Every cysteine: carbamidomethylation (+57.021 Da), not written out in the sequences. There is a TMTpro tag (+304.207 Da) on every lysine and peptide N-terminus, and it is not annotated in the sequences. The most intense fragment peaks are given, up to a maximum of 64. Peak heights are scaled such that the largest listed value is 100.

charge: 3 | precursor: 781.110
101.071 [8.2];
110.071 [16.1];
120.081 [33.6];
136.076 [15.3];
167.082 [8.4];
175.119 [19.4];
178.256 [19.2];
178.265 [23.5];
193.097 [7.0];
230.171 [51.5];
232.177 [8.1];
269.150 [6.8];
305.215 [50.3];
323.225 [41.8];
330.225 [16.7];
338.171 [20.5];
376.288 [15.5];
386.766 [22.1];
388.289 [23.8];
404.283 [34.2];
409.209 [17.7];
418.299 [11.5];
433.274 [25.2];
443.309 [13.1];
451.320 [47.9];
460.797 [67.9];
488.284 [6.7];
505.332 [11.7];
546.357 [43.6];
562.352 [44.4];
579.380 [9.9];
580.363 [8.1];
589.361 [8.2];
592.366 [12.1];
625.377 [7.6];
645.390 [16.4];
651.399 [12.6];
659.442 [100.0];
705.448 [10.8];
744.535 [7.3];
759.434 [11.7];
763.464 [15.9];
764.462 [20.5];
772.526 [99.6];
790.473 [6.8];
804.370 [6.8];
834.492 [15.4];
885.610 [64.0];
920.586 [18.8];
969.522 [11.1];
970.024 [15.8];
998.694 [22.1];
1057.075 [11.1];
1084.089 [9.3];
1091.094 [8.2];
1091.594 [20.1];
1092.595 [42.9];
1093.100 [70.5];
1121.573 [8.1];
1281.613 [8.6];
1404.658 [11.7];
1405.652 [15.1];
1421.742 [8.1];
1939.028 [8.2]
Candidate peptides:
* VTSLEEELTDLRAEK	99%
PTMs: only the fixed ones
Calculated mass: 2340.3034 Da
Cleavages seen: 10 of 14
Protein's organism: Mus musculus
Observed mass: 2340.308 Da
Labelled peaks: 460.797: y5^2+, 305.215: whole tag, 451.320: y1, 562.352: y2-H2O, 404.283: b1, 920.586: y5, 970.024: y14^2+ M+1, 376.288: a1, 834.492: b5, 651.399: y3, 592.366: b3, 505.332: b2, 969.522: y14^2+, 705.448: b4, 580.363: y2, 1421.742: b10, 625.377: y8^2+, 790.473: y4-NH3

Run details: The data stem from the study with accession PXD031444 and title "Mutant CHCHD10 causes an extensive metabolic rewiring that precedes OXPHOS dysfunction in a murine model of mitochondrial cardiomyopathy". Species sampled: Mus musculus. Digestion of the proteins employed trypsin. Acquisition details: instrument Orbitrap Fusion Lumos, fragmentation HCD.